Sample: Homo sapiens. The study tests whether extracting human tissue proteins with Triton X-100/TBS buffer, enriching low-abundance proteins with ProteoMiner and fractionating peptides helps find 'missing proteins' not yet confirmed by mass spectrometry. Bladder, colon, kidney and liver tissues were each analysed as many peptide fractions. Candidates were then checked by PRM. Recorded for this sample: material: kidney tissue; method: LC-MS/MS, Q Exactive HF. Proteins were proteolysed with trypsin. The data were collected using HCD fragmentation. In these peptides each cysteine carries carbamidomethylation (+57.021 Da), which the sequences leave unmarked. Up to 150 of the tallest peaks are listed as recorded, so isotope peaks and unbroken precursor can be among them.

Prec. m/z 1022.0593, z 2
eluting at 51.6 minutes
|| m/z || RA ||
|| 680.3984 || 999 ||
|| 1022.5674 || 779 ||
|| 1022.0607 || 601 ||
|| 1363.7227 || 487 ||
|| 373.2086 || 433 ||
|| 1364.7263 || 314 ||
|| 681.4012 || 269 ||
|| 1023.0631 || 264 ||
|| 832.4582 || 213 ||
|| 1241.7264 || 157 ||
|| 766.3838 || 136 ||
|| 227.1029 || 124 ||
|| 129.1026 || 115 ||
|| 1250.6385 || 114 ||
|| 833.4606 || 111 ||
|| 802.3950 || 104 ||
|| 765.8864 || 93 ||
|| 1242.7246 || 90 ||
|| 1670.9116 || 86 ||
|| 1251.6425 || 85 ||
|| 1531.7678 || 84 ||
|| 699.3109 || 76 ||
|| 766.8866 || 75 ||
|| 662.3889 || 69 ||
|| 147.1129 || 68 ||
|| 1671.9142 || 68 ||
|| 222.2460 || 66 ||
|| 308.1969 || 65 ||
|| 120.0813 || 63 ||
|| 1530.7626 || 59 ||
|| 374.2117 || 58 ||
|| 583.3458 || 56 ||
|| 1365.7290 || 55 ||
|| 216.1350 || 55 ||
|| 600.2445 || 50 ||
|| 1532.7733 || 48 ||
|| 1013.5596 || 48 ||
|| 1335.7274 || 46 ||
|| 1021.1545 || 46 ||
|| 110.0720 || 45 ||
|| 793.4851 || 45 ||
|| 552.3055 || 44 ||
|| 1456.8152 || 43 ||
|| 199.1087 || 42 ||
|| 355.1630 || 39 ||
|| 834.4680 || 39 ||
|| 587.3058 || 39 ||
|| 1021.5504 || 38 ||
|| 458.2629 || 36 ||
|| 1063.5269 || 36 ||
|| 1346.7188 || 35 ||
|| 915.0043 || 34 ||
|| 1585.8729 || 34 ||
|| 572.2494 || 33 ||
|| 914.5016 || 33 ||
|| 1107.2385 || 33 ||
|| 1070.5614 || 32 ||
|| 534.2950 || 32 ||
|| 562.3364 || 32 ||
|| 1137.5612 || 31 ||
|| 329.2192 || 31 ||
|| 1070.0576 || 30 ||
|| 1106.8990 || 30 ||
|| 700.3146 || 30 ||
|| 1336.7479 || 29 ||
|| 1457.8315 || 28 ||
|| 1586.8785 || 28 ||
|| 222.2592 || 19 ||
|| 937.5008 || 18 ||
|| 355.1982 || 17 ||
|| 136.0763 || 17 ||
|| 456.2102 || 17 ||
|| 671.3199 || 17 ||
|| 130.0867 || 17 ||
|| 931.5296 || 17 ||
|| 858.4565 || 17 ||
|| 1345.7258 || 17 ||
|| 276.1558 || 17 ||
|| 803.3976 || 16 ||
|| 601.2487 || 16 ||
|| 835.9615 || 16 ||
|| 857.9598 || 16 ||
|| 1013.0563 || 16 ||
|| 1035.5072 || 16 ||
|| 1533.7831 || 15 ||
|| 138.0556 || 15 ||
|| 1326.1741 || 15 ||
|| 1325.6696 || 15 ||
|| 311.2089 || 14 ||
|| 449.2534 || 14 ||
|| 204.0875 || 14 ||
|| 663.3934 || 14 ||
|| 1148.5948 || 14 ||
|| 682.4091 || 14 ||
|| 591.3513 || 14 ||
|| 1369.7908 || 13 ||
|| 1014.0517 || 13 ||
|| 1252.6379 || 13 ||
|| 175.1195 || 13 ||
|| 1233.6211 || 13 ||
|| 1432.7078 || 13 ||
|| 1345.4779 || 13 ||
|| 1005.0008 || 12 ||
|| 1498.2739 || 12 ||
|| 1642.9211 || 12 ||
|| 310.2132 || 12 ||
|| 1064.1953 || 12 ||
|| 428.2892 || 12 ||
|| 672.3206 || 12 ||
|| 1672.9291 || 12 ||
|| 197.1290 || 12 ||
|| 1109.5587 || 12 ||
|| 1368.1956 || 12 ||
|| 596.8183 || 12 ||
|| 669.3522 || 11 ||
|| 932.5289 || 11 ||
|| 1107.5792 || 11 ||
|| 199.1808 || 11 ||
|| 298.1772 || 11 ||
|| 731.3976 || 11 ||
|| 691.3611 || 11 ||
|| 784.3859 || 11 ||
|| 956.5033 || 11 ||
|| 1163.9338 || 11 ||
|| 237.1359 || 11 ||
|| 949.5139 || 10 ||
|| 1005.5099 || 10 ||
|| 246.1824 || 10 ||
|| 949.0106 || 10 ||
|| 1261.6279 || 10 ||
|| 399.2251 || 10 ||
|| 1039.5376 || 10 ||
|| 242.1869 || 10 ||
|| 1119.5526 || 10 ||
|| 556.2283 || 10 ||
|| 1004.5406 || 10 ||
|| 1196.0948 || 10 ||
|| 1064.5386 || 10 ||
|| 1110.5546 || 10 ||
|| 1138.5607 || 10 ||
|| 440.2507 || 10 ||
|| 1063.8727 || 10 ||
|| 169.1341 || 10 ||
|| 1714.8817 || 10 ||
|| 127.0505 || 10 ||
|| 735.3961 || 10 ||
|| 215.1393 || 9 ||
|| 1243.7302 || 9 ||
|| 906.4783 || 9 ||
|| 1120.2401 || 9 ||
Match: SKLEESQPTHLIPPLPEK (firm, 99%)
Error: -0.4 ppm | Cleavages seen: 13 of 17 | From protein: Sorting nexin-30 (SNX30, Q5VWJ9) | Protein's organism: Homo sapiens | Precursor neutral mass: 2042.104 Da
Interpreted peaks:
110.0720 immonium H
129.1026 y1-H2O
130.0867 y1-NH3
147.1129 y1
199.1087 b2-NH3
216.1350 b2
227.1029 int PE
242.1869 int KL
276.1558 y2
308.1969 int IPP
311.2089 b3-H2O
329.2192 b3
355.1982 y3-H2O
373.2086 y3
374.2117 y3+i
440.2507 b4-H2O
449.2534 int PTHL
458.2629 b4
534.2950 int PPLPE
562.3364 int PTHLI
583.3458 y5
587.3058 b5
662.3889 y6-H2O
663.3934 y6-H2O+i
680.3984 y6
681.4012 y6+i
682.4091 y6+2i
784.3859 b7-H2O
793.4851 y7
802.3950 b7
803.3976 b7+i
835.9615 b15^2
857.9598 y15^2
858.4565 y15^2+i
914.5016 y16^2
915.0043 y16^2+i
949.0106 b17^2
949.5139 b17^2+i
1013.0563 parent-H2O^2
1013.5596 parent-NH3^2
1022.0607 parent^2
1022.5674 parent^2+i
1023.0631 parent^2+2i
1109.5587 a10
1110.5546 a10+i
1119.5526 b10-H2O
1137.5612 b10
1138.5607 b10+i
1233.6211 b11-NH3
1241.7264 y11
1242.7246 y11+i
1243.7302 y11+2i
1250.6385 b11
1251.6425 b11+i
1252.6379 b11+2i
1335.7274 a12
1345.7258 b12-H2O
1363.7227 b12
1364.7263 b12+i
1365.7290 b12+2i
1369.7908 y12
1456.8152 y13
1585.8729 y14
1586.8785 y14+i
1642.9211 a15
1670.9116 b15
1671.9142 b15+i
1672.9291 b15+2i